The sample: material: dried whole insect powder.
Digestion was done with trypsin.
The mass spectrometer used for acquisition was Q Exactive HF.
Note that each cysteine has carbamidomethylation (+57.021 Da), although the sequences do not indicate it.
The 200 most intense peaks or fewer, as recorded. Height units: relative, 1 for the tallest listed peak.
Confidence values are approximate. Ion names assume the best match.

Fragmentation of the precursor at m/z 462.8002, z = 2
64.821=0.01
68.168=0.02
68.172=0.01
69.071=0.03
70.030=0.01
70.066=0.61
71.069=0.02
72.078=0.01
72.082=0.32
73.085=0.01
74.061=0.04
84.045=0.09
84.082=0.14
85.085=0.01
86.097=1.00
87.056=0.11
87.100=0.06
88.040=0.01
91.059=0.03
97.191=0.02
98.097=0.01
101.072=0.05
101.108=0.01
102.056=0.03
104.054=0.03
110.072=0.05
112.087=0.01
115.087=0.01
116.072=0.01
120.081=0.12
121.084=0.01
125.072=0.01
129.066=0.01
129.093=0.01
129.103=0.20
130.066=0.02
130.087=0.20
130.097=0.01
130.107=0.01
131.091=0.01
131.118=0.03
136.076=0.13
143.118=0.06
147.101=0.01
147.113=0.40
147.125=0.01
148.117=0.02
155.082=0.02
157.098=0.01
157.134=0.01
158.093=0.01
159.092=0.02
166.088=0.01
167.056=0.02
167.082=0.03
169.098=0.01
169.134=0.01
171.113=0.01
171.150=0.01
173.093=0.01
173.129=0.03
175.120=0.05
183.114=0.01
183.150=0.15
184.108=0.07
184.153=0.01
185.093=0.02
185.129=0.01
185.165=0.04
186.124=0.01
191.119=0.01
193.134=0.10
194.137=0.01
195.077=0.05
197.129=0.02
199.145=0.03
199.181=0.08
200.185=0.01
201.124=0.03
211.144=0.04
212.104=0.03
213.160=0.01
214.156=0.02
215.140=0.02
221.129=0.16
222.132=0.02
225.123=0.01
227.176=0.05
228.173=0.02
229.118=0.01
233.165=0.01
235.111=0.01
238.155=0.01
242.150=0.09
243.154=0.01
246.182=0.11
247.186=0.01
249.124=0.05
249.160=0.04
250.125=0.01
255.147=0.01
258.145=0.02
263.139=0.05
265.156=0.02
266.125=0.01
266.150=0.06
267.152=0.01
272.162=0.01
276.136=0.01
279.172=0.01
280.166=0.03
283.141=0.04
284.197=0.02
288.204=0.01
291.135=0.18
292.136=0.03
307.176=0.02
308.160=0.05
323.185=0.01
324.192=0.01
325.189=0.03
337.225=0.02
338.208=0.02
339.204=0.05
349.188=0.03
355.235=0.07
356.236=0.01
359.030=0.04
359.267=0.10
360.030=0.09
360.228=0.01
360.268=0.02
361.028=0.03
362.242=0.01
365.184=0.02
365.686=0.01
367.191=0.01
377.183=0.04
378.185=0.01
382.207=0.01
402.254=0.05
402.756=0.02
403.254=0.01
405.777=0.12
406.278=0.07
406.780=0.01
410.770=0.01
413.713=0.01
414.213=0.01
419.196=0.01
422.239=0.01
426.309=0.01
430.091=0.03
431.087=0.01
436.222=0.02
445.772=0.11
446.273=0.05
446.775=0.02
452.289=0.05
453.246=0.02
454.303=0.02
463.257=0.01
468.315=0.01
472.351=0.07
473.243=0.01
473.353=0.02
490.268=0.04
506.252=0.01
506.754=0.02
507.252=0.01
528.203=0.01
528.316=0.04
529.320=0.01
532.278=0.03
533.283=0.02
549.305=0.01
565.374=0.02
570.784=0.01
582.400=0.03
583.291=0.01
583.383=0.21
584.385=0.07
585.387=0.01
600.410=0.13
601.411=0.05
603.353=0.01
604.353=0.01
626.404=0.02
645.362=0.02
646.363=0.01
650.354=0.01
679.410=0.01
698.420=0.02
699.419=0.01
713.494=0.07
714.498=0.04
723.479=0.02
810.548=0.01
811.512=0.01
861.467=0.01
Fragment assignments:
y1 147.113
y2 246.182
y3 359.267
y4 472.351
y5 600.410
y6 713.494
y7 810.548
y7 2+ 405.777
b2 212.104
b3 325.189
b4 453.246
b6 679.410
y1-H2O 129.103
y1-NH3 130.087
y2-H2O 228.173
y5-NH3 583.383
b2-NH3 195.077
b3-H2O 307.176
b3-NH3 308.160
b4-NH3 436.222
b5-NH3 549.305
a1 87.056
a2 184.108
internal PI-CO 183.150
internal LV-CO 185.165
internal IL-CO 199.181
internal PI 211.144
internal LV 213.160
internal IQ-CO 214.156
internal IL 227.176
internal IQ 242.150
internal PIQ 339.204
internal IQI 355.235
internal PIQI 452.289
internal QILV 454.303
internal PIQIL 565.374
P immonium 70.066
V immonium 72.082
Q-NH3 immonium 84.045
K-NH3 immonium 84.082
L/I immonium 86.097
Q immonium 101.072
K immonium 101.108
P immonium M+1 71.069
V immonium M+1 73.085
K-NH3 immonium M+1 85.085
L/I immonium M+1 87.100
y1-NH3 M+1 131.091
y1 M+1 148.117
internal PI-CO M+1 184.153
internal IL-CO M+1 200.185
internal IQ M+1 243.154
y2 M+1 247.186
internal IQI M+1 356.236
y3 M+1 360.268
y7 2+ M+1 406.278
y7 2+ M+2 406.780
y4 M+1 473.353
y5-NH3 M+1 584.385
y5-NH3 M+2 585.387
y5 M+1 601.411
y6 M+1 714.498
Interpretation: NPIQILVK, probability 99%
Modifications: none
Formula: C43H77N11O11
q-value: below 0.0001